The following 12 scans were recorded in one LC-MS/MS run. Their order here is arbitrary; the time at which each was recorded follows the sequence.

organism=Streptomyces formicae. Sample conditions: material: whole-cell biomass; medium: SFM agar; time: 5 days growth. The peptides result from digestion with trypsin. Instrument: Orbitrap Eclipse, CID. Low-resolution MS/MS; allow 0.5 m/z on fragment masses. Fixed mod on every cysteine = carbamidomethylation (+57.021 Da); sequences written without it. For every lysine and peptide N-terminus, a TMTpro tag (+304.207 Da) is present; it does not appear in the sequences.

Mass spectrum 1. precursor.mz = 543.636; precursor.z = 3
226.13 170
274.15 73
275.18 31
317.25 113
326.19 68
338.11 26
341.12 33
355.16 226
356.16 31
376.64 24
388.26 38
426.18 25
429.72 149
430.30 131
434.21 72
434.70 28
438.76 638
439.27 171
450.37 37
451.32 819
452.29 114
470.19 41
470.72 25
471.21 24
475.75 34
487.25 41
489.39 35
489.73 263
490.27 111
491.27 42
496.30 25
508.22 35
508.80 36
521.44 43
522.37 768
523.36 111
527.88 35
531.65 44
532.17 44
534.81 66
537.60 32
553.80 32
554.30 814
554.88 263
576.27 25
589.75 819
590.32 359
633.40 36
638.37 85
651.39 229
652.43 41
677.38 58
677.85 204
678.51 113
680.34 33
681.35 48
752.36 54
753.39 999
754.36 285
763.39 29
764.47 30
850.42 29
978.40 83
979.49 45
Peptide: WFDPQEAK [0.99]
Ion assignments: 226.13 [y1++]; 326.19 [y3++]; 429.72 [y5-H2O++]; 438.76 [y5++]; 451.32 [y1+]; 452.29 [y1+ isotope]; 489.73 [b5++]; 496.30 [y6++]; 522.37 [y2+]; 523.36 [y2+ isotope]; 554.30 [b6++]; 589.75 [b7++]; 633.40 [y3-H2O+]; 638.37 [b2+]; 651.39 [y3+]; 652.43 [y3+ isotope]; 753.39 [b3+]; 754.36 [b3+ isotope]; 850.42 [b4+]; 978.40 [b5+]; 979.49 [b5+ isotope]
Elution time: 76.2 minutes

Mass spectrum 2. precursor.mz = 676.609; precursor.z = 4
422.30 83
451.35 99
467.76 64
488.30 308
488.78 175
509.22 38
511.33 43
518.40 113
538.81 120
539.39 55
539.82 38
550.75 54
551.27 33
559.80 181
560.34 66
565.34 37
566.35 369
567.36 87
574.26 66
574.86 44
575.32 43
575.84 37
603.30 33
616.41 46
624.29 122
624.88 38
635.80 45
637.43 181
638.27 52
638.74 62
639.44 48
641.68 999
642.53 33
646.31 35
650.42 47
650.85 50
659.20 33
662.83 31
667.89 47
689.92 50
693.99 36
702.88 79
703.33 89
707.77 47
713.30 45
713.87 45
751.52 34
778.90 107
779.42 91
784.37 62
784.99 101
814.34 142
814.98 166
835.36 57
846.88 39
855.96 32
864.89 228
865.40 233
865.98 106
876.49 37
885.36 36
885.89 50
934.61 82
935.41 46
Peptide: AVAECVTTYQEATPQLADK [0.99]
Ion assignments: 451.35 [y1+]; 488.30 [y6++]; 518.40 [a3+ or b7++]; 538.81 [y7++]; 566.35 [y2+]; 567.36 [y2+ isotope]; 637.43 [y3+]; 638.27 [y3+ isotope]; 641.68 [b9-H2O++]; 703.33 [y10++]; 778.90 [b11++]; 814.34 [b12++]; 865.40 [b13++]; 934.61 [b6+]; 935.41 [b6+ isotope]
Elution time: 70.6 minutes

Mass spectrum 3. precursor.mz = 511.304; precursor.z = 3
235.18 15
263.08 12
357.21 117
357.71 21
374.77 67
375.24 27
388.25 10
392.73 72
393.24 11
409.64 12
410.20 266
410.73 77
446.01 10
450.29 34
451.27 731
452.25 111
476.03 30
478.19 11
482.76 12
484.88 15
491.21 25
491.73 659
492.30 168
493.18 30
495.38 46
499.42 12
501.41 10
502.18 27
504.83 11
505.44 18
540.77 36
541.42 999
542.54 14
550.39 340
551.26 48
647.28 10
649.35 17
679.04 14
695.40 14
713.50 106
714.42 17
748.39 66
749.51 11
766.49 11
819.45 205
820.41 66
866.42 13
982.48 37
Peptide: TGDAVAYVK [0.99]
Ion assignments: 357.21 [y3++]; 374.77 [b5++]; 392.73 [y4++]; 410.20 [b6++]; 451.27 [y1+]; 452.25 [y1+ isotope]; 491.73 [b7++]; 541.42 [b8++]; 550.39 [y2+]; 551.26 [y2+ isotope]; 649.35 [b4+]; 713.50 [y3+]; 714.42 [y3+ isotope]; 748.39 [b5+]; 749.51 [b5+ isotope]; 819.45 [b6+]; 820.41 [b6+ isotope]; 982.48 [b7+]
Elution time: 59.3 minutes

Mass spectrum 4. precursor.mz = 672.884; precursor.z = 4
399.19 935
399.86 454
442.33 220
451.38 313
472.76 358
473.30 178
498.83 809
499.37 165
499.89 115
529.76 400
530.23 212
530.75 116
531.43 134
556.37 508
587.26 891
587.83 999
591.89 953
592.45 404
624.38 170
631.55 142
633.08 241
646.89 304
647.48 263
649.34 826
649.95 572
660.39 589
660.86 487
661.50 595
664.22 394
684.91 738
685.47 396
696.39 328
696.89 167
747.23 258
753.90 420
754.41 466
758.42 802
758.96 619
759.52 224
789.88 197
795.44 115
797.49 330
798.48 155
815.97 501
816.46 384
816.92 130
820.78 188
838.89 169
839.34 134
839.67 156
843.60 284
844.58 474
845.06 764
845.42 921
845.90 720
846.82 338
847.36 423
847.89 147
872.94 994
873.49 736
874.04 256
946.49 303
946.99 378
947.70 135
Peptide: ILEHFNDFADADIKK [0.99]
Ion assignments: 442.33 [y2++]; 451.38 [y1+]; 587.26 [b7++]; 631.55 [y11+++]; 660.39 [b3+]; 660.86 [b8++]; 684.91 [y7++]; 696.39 [b9++]; 753.90 [b10++]; 758.42 [y8++]; 789.88 [b11++]; 797.49 [b4+]; 798.48 [b4+ isotope]; 815.97 [y9++]; 872.94 [y10++]; 946.99 [y11++]
Elution time: 83.1 minutes

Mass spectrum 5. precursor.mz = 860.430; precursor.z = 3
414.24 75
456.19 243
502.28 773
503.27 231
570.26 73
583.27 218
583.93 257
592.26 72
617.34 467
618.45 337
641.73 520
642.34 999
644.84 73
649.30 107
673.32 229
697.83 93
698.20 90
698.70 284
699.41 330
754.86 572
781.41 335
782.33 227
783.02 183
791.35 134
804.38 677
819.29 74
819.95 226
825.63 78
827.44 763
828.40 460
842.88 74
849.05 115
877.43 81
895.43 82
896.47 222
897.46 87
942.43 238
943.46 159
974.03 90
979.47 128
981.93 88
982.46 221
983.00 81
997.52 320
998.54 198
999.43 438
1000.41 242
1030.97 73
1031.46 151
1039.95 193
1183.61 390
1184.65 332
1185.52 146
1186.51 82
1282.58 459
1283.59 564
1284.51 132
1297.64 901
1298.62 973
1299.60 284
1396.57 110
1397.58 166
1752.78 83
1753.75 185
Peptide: TVLYDTWNPWGDPIDPTER [0.99]
Ion assignments: 414.24 [y7++]; 502.28 [y4+]; 503.27 [y4+ isotope]; 592.26 [b7++]; 617.34 [y5+]; 641.73 [y11++]; 649.30 [b8++]; 697.83 [b9++]; 698.70 [y12++]; 781.41 [b4+]; 783.02 [y13-H2O++]; 791.35 [b10++]; 819.29 [b11++]; 827.44 [y7+]; 828.40 [y7+ isotope]; 842.88 [y14++]; 896.47 [b5+]; 897.46 [b5+ isotope]; 942.43 [y8+]; 943.46 [y8+ isotope]; 979.47 [b6-H2O+]; 981.93 [b14++ or y16++]; 997.52 [b6+]; 998.54 [b6+ isotope]; 999.43 [y9+]; 1000.41 [y9+ isotope]; 1039.95 [b15++]; 1183.61 [b7+]; 1184.65 [b7+ isotope]; 1282.58 [y11+]; 1297.64 [b8+]; 1396.57 [y12+]; 1752.78 [b12+]
Elution time: 95.6 minutes

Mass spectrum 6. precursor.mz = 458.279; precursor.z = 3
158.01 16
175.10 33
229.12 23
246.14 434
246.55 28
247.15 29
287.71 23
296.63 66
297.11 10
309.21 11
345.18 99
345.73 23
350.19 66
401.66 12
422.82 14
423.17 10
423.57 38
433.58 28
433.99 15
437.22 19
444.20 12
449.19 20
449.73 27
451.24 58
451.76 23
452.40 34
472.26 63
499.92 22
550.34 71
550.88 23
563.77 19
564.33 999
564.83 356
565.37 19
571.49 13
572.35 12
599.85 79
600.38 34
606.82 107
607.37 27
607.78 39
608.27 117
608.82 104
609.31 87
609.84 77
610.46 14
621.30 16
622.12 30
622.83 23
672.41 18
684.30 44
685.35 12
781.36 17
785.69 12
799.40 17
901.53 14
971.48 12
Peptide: LRDIVPEAR [0.99]
Ion assignments: 175.10 [y1+]; 229.12 [y2-NH3+]; 246.14 [y2+]; 287.71 [b2++]; 345.18 [b3++]; 451.24 [b5++]; 472.26 [y4+]; 499.92 [b6++]; 564.33 [b7++]; 599.85 [b8++]; 684.30 [y6+]; 685.35 [y6+ isotope]; 799.40 [y7+]; 901.53 [b5+]
Elution time: 59.5 minutes

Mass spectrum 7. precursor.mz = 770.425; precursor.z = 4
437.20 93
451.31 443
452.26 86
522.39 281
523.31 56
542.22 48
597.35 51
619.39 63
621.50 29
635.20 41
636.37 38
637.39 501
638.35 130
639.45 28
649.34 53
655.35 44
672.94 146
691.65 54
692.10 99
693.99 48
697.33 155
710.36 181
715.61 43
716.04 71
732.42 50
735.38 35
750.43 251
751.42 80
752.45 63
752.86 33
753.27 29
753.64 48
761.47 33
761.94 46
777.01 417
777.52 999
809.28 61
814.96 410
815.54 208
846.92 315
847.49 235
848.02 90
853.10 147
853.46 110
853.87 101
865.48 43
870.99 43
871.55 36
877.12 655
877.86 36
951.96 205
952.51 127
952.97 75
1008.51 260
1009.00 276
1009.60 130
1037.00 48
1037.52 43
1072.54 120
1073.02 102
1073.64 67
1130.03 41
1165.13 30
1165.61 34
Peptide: KFEEQCDFPLLGANALDAK [0.99]
Ion assignments: 451.31 [y1+]; 452.26 [y1+ isotope]; 522.39 [y2+]; 523.31 [y2+ isotope]; 619.39 [y3-H2O+]; 637.39 [y3+]; 638.35 [y3+ isotope]; 693.99 [y11++]; 732.42 [y4-H2O+]; 750.43 [y4+]; 751.42 [y4+ isotope]; 846.92 [b8++]; 951.96 [b10++]; 1009.00 [b11++]; 1072.54 [b13++]; 1165.13 [b15++]
Elution time: 89.0 minutes

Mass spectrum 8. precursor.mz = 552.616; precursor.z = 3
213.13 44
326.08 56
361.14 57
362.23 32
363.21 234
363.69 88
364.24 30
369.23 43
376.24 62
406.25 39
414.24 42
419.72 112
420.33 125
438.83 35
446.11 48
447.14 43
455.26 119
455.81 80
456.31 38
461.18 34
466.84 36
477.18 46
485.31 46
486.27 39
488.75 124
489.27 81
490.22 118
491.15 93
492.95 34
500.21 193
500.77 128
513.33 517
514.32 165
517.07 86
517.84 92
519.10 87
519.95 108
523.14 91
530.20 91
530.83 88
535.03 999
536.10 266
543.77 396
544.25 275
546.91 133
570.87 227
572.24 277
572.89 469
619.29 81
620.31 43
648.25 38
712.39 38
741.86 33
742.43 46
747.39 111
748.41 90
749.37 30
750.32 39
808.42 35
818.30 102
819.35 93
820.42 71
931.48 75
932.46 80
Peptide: AHPDLAQEEGER [0.99]
Ion assignments: 361.14 [y3+]; 363.21 [b4++]; 376.24 [b1+]; 419.72 [b5++]; 455.26 [b6++]; 485.31 [a2+]; 490.22 [y4+]; 513.33 [b2+]; 514.32 [b2+ isotope]; 546.91 [parent-H2O+++]; 572.24 [y10++]; 619.29 [y5+]; 620.31 [y5+ isotope]; 648.25 [b9++]; 747.39 [y6+]; 818.30 [y7+]; 931.48 [y8+]
Elution time: 40.1 minutes

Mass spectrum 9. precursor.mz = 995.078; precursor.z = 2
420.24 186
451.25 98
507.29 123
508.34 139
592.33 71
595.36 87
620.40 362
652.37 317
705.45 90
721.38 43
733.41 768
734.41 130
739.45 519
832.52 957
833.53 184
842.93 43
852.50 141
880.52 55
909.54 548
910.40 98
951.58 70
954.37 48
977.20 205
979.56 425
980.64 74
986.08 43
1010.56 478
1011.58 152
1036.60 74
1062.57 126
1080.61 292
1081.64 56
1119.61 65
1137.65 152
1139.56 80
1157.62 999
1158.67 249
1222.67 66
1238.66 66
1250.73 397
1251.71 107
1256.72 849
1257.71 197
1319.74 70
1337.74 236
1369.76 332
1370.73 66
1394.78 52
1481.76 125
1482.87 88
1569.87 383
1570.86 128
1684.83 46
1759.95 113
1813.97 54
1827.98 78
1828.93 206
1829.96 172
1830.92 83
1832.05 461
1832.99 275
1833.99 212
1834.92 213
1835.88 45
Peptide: DSLIVFTGLSGSGK [0.99]
Ion assignments: 420.24 [b1+]; 451.25 [y1+]; 507.29 [b2+]; 508.34 [y2+]; 592.33 [a3+]; 595.36 [y3+]; 620.40 [b3+]; 652.37 [y4+]; 705.45 [a4+]; 721.38 [y5-H2O+]; 733.41 [b4+]; 734.41 [b4+ isotope]; 739.45 [y5+]; 832.52 [b5+]; 833.53 [b5+ isotope]; 852.50 [y6+]; 909.54 [y7+]; 910.40 [y7+ isotope]; 951.58 [a6+]; 979.56 [b6+]; 980.64 [b6+ isotope]; 986.08 [parent-H2O++]; 1010.56 [y8+]; 1011.58 [y8+ isotope]; 1062.57 [b7-H2O+]; 1080.61 [b7+]; 1081.64 [b7+ isotope]; 1119.61 [b8-H2O+]; 1137.65 [b8+]; 1139.56 [y9-H2O+]; 1157.62 [y9+]; 1158.67 [y9+ isotope]; 1222.67 [a9+]; 1238.66 [y10-H2O+]; 1250.73 [b9+]; 1251.71 [b9+ isotope]; 1256.72 [y10+]; 1257.71 [y10+ isotope]; 1319.74 [b10-H2O+]; 1337.74 [b10+]; 1369.76 [y11+]; 1370.73 [y11+ isotope]; 1394.78 [b11+]; 1481.76 [b12+]; 1482.87 [y12+]; 1569.87 [y13+]; 1570.86 [y13+ isotope]
Elution time: 89.3 minutes

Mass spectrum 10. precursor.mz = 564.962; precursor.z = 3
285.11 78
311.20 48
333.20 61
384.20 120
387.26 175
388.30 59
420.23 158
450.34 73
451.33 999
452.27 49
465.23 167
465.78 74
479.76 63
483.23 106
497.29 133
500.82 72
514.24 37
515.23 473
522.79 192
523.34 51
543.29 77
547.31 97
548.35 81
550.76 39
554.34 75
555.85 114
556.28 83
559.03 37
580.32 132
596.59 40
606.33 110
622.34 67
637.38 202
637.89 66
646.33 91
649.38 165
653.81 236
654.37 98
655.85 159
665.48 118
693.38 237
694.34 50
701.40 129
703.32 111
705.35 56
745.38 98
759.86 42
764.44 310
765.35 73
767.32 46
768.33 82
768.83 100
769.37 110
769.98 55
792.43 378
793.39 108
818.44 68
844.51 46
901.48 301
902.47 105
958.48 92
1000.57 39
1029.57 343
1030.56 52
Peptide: DCLVHDFDVLR [0.99]
Ion assignments: 387.26 [y3+]; 388.30 [y3+ isotope]; 420.23 [b1+]; 451.33 [y7++]; 465.23 [b5++]; 500.82 [y8++]; 522.79 [b6++]; 580.32 [b2+]; 637.38 [y10++]; 649.38 [y5+]; 653.81 [b8++]; 693.38 [b3+]; 703.32 [b9++]; 759.86 [b10++]; 764.44 [y6+]; 765.35 [y6+ isotope]; 792.43 [b4+]; 793.39 [b4+ isotope]; 901.48 [y7+]; 902.47 [y7+ isotope]; 1000.57 [y8+]
Elution time: 78.6 minutes

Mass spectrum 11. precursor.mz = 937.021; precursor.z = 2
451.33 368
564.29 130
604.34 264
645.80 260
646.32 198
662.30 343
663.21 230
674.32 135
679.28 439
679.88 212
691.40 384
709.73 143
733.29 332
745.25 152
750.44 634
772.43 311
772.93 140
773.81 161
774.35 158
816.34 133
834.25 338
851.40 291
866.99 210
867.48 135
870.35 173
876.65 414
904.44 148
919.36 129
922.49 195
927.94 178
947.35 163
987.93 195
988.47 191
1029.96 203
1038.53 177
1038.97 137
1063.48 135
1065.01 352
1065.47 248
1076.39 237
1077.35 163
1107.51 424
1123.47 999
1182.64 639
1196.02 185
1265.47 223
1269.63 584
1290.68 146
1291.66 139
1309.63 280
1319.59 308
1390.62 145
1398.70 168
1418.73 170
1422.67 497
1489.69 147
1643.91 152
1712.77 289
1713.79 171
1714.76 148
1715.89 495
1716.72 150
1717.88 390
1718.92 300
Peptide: GLESPYGDWLK [0.99]
Ion assignments: 451.33 [y1+]; 564.29 [y2+]; 604.34 [b3+]; 691.40 [b4+]; 750.44 [y3+]; 922.49 [y5+]; 927.94 [parent-H2O++]; 1123.47 [b8+]; 1182.64 [y7+]; 1269.63 [y8+]; 1309.63 [b9+]; 1398.70 [y9+]; 1422.67 [b10+]
Elution time: 86.1 minutes

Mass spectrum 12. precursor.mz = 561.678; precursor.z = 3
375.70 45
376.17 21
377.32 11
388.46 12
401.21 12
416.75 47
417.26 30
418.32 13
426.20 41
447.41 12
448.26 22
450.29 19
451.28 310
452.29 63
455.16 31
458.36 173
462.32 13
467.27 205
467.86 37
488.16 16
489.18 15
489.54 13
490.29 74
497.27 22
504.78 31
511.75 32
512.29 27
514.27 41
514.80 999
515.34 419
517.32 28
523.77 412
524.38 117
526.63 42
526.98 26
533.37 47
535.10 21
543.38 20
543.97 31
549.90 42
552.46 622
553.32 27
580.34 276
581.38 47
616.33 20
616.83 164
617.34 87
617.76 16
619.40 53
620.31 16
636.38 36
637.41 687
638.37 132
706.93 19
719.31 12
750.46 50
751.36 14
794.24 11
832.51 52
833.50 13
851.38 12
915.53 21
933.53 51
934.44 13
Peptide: SVVEITIGEK [0.99]
Ion assignments: 416.75 [b5++]; 426.20 [y5++]; 451.28 [y1+]; 452.29 [y1+ isotope]; 458.36 [b6-H2O++]; 467.27 [b6++]; 514.80 [b7-H2O++]; 523.77 [b7++]; 552.46 [b8++]; 580.34 [y2+]; 581.38 [y2+ isotope]; 616.83 [b9++]; 619.40 [y3-H2O+]; 620.31 [y3-H2O+ isotope]; 637.41 [y3+]; 638.37 [y3+ isotope]; 750.46 [y4+]; 751.36 [y4+ isotope]; 832.51 [b5+]; 833.50 [b5+ isotope]; 915.53 [b6-H2O+]; 933.53 [b6+]; 934.44 [b6+ isotope]
Elution time: 76.7 minutes